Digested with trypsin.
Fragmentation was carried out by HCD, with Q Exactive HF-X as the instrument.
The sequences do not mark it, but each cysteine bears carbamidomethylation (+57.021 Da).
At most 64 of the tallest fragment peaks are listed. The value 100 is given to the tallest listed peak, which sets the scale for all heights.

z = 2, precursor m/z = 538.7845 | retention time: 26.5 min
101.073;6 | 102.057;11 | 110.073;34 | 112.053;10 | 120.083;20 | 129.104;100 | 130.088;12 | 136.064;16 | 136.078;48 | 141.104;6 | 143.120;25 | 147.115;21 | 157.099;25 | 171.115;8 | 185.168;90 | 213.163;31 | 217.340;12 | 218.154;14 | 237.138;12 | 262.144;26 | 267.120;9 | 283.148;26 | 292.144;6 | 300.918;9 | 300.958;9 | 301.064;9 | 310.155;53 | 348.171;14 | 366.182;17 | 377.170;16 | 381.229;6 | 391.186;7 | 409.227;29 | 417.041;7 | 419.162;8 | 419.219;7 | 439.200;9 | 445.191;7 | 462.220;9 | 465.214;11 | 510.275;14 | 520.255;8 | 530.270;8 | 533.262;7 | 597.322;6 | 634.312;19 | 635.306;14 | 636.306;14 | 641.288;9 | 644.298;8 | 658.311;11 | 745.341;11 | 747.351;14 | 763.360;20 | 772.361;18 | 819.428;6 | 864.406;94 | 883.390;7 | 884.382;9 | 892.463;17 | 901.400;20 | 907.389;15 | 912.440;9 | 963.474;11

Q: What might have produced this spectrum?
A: IVTETAAEDK (confidence 0.99)

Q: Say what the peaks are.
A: y1-H2O (129.104), y8 (864.406), a2 (185.168), b2 (213.163), y2 (262.144), y1 (147.115), y7 (763.360), y6 (634.312), y1-NH3 (130.088), y7-H2O (745.341), imm(E) (102.057), y9 (963.474), y4 (462.220), b9-H2O (912.440), parent-NH3^2 (530.270), y5 (533.262), y3 (391.186), y4-NH3 (445.191), b6-H2O (597.322)

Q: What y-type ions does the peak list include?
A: y1, y2, y3, y4, y5, y6, y7, y8 and y9.